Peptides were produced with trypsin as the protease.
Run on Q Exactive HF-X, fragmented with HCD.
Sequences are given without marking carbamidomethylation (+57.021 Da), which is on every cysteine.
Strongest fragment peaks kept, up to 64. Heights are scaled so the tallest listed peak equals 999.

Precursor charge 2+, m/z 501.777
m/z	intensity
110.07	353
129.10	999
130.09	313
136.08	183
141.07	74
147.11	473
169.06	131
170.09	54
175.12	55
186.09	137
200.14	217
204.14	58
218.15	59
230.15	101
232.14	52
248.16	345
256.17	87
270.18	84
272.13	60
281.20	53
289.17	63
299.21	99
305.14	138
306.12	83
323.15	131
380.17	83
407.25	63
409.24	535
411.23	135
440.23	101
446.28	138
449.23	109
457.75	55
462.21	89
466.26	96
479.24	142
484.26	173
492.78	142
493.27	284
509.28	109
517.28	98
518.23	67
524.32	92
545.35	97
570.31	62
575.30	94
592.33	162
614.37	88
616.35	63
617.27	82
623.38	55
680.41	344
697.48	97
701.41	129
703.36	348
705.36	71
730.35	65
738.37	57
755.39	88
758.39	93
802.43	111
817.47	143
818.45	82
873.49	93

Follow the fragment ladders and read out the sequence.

The neutral mass of the precursor (m/z 501.777, 2+) is 1001.539 Da.

Series: y; read from: C-terminus; start: water plus a proton (19.018):
y1 147.11: +128.09 = K
y2 248.16: +101.05 = T
y3 411.23: +163.07 = Y
y4 524.32: +113.09 = L/I
y5 623.38: +99.06 = V
y6 680.41: +57.03 = G
y7 817.47: +137.06 = H
The last y ion falls 185.08 short of MH+, which corresponds to a gap that fits A + N, or G + Q (order open)

b series (read from the N-terminus; start 1.007, a proton):
b2 186.09: +185.08 = a gap that fits A + N, or G + Q (order open)
b3 323.15: +137.06 = H
b4 380.17: +57.02 = G
b5 479.24: +99.07 = V
b6 592.33: +113.09 = L/I
b7 755.39: +163.06 = Y
Taking water and the last b ion from MH+ leaves 229.15 = a gap that fits K + T (order open)

Together the steps give <gap 185.08>HGVLYTK, with each open stretch written as its mass. Read L as L or I.

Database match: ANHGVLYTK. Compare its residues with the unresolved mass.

AN weighs 185.080, for the gap of 185.08.
Its calculated mass is 1001.529 Da, and the precursor gives 1001.539.

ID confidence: 99%
Ions assigned: 110.07 imm(H), 129.10 y1-H2O, 130.09 y1-NH3, 136.08 imm(Y), 147.11 y1, 169.06 b2-NH3, 186.09 b2, 230.15 y2-H2O, 248.16 y2, 270.18 GVL internal, 305.14 b3-H2O, 306.12 b3-NH3, 323.15 b3, 380.17 b4, 407.25 HGVL internal, 409.24 y7^2+, 411.23 y3, 457.75 y8-NH3^2+, 462.21 b5-NH3, 466.26 y8^2+, 479.24 b5, 493.27 precursor-NH3^2+, 524.32 y4, 575.30 b6-NH3, 592.33 b6, 623.38 y5, 680.41 y6, 738.37 b7-NH3, 755.39 b7, 817.47 y7